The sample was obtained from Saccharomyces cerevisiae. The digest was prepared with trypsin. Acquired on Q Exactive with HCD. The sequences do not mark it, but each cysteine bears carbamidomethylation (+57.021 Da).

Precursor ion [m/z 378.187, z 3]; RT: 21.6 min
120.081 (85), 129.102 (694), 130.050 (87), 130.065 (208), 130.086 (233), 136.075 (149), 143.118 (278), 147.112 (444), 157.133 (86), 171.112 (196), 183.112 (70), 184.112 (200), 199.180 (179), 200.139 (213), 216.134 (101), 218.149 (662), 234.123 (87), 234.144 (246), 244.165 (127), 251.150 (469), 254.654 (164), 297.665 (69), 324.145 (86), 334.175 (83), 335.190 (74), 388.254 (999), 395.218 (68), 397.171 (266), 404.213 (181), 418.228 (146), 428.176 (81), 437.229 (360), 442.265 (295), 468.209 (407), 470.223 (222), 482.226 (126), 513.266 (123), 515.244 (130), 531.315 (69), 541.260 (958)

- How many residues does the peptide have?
  9 amino acid residues.

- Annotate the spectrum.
    129.102 y1-H2O
  130.086 y1-NH3
  147.112 y1
  216.134 y2-H2O
  234.144 y2
  251.150 b2
  404.213 y4-CH4SO
  437.229 b3
  468.209 y4

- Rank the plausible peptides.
  LHWVESM[Oxidation]SK
Estimated confidence: secure, 99%

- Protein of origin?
  V-type proton ATPase subunit a, vacuolar isoform (VPH1, P32563), residues 800 to 808.

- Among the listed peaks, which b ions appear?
  b2 and b3.